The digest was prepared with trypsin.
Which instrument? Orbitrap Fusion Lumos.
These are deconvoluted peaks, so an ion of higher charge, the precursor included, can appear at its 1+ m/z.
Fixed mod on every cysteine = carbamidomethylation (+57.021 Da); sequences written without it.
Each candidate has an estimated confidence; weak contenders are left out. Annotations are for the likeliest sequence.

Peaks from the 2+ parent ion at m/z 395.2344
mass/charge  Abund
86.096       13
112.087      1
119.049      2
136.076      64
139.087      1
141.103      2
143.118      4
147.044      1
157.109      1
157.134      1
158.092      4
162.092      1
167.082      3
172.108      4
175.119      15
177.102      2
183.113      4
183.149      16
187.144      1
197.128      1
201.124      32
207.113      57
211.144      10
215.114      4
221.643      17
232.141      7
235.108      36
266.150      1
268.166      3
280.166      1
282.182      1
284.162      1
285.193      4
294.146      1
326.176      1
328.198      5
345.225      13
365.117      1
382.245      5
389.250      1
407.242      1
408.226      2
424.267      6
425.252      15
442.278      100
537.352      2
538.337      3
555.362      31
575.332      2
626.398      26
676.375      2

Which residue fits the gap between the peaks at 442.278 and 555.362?
The gap is 113.084, which matches leucine or isoleucine (L/I), residue mass 113.084.

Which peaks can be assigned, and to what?
175.12: y_1+ +R
232.14: y_2+ +G
345.23: y_3+ +L
442.28: y_4+ +P
221.64: y_4++
555.36: y_5+ +L
626.40: y_6+ +A
235.11: b_2+ +YA
157.11: y_1-H2O+
158.09: y_1-NH3+
215.11: y_2-NH3+
328.20: y_3-NH3+
424.27: y_4-H2O+
425.25: y_4-NH3+
538.34: y_5-NH3+
207.11: a_2+
183.15: int. LP-CO
211.14: int. LP
268.17: int. PLG
282.18: int. ALP
86.10: imm(L/I)
112.09: imm(R-NH3)
136.08: imm(Y)

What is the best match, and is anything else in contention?
YALPLGR
Conf.: very high

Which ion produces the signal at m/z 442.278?
Peak m/z 442.278 -> y_4+: the last 4 residues (PLGR), charge 1+.

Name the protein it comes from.
Small ribosomal subunit protein eS8 (Rps8, P62242), residues 117 to 123.

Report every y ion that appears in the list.
y1, y2, y3, y4, y5 and y6.

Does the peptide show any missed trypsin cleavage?
None present.